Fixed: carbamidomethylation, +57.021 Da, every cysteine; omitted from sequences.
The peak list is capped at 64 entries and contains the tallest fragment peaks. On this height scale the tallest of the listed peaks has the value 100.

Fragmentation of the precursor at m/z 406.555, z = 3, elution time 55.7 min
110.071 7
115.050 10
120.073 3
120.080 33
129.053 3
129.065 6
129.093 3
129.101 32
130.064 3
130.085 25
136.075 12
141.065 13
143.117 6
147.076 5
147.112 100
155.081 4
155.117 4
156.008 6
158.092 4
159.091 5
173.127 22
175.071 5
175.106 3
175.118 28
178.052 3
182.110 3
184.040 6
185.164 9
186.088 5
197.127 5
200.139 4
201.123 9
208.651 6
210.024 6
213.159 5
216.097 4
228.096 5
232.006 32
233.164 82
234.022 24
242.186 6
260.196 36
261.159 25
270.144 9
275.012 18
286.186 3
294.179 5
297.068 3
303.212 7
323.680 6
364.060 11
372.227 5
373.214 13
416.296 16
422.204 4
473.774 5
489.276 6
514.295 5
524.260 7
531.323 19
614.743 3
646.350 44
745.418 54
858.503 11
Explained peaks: 115.05 is b2, 158.09 is a3, 175.12 is y1, 186.09 is b3, 200.14 is y3-NH3++, 208.65 is y3++, 216.10 is int GAS, 286.19 is y2-NH3, 303.21 is y2, 323.68 is y5++, 373.21 is y6++, 416.30 is y3, 514.30 is y4-NH3, 531.32 is y4, 646.35 is y5, 745.42 is y6, 858.50 is y7
Candidates: {"GGASSIVDDLKR": "99%"}
Mods: none; Chemical formula: C50H88N16O19; Calculated monoisotopic mass: 1216.6412 Da; Matched intensity: 27%; Backbone bonds with an ion: 9 of 11; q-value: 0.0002; Observed mass: 1216.643 Da; Residues the ladder does not order: none

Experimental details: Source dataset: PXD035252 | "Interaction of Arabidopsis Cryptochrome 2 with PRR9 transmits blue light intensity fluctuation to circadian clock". The sample originates from Arabidopsis thaliana. Experimental condition: genotype: PRR9:PRR9-GFP transgenic; material: seedlings; treatment: blue light 40 µmol m-2 s-1; time: 5 h blue light from ZT0 (ZT5); medium: MS medium with 3% sucrose; extract: GFP-Trap immunoprecipitation of PRR9-GFP, on-bead trypsin digest. Protein digestion was performed with trypsin. The measurements used Orbitrap Fusion Lumos as the mass spectrometer and HCD for fragmentation.